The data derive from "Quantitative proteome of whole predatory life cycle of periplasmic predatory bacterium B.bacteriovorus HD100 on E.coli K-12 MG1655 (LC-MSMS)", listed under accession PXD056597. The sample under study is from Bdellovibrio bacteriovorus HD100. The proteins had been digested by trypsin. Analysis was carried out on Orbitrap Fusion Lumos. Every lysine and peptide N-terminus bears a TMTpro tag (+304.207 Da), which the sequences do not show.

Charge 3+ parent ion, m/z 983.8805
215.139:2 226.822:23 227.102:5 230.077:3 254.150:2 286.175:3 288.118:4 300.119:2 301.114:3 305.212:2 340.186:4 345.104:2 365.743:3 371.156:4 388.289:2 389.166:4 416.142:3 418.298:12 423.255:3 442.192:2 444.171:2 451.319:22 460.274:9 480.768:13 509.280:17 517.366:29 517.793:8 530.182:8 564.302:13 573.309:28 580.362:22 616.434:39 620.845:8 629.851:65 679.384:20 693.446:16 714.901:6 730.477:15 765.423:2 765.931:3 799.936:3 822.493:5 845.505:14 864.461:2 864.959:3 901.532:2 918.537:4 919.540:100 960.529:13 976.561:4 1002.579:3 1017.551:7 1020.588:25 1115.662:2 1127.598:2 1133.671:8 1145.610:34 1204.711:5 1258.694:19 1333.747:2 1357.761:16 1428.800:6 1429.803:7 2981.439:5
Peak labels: y1 at 451.319, y2 at 580.362, y3 at 693.446, y4 at 822.493, y5 at 919.540, y5 2+ at 460.274, y6 at 1020.588, y7 at 1133.671, y8 at 1204.711, y9 at 1333.747, b1 at 418.298, b2 at 517.366, b3 at 616.434, b4 at 730.477, b5 at 845.505, b6 at 960.529, b7 at 1017.551, b8 at 1145.610, b9 at 1258.694, b10 at 1357.761, b11 at 1428.800, y5-H2O at 901.532, y6-H2O at 1002.579, y7-H2O at 1115.662, b8-H2O at 1127.598, int. LT at 215.139, int. PE at 227.102, int. ND at 230.077, int. ALT at 286.175, int. SEA at 288.118, int. DGQ at 301.114, int. PEI at 340.186, int. NDD at 345.104, int. ATSE at 389.166, int. DDGQ at 416.142, int. VNDD at 444.171, cleaved tag at 305.212, b11 isotope at 1429.803
Top hit: LVVNDDGQLVATSEALTPEIEK
Probability correct: 99%
Modifications: only the fixed ones; Chemical formula: C117[13C]14H219N27[15N]4O44; Explained intensity: 65%; Bonds covered: 20 of 21; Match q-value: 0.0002; Source protein: Leucine--tRNA ligase (leuS, Q6MQU3); Order not fixed by the main ion series: T12-S13